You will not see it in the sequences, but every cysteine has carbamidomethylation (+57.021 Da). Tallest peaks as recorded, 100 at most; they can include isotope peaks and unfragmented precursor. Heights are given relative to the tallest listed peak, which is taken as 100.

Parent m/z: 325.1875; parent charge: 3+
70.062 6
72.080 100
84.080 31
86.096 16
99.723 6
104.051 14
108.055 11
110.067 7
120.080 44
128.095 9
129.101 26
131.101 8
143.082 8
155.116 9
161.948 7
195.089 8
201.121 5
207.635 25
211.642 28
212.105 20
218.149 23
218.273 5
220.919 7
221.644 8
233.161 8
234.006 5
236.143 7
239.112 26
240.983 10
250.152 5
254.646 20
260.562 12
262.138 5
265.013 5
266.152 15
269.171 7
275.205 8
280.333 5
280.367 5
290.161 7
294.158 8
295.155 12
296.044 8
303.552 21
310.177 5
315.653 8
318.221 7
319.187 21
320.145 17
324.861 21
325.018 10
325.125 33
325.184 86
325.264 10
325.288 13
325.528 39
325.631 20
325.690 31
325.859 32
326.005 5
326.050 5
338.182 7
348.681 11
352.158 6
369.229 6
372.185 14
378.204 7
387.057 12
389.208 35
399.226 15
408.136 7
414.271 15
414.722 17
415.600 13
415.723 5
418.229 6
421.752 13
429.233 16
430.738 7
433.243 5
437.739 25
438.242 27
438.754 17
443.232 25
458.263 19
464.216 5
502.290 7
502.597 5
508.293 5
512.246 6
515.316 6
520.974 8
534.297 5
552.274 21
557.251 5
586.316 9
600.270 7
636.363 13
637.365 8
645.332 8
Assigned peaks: Imm-V 72.080, p(3+) 325.184, Imm-F 120.080, Imm-K-17 84.080, y3(2+) 211.642, y7(2+) 13C 438.242, y1-18 129.101, y7(2+) 437.739, p-18(3+) 319.187, b5 552.274, y7-17(2+) 429.233, y5 636.363, y5 13C 637.365, y2 275.205, y6-18(2+) 378.204, b3 338.182, Imm-H 110.067, internal-HVD 352.158, b2 201.121, y5-17(2+) 310.177
Leading candidate: VTHVDFKK - 0.90
Modifications: none
Molecular formula: C45H72N12O12
Theoretical neutral mass: 972.5393 Da
Intensity explained: 34%
Backbone bonds with an ion: 5 of 7
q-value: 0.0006
Order not shown by the fragments: V4-D5

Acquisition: The specimen is from Morus alba. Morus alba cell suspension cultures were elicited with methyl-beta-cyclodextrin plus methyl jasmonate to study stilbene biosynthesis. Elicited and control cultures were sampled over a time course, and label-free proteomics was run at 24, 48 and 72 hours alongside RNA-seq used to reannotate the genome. Conditions of this sample: material: suspension culture cells; extract: total protein, phenol extraction, tryptic digest. Digested with trypsin. The measurements used 6550 iFunnel Q-TOF LC/MS as the mass spectrometer and CID for fragmentation.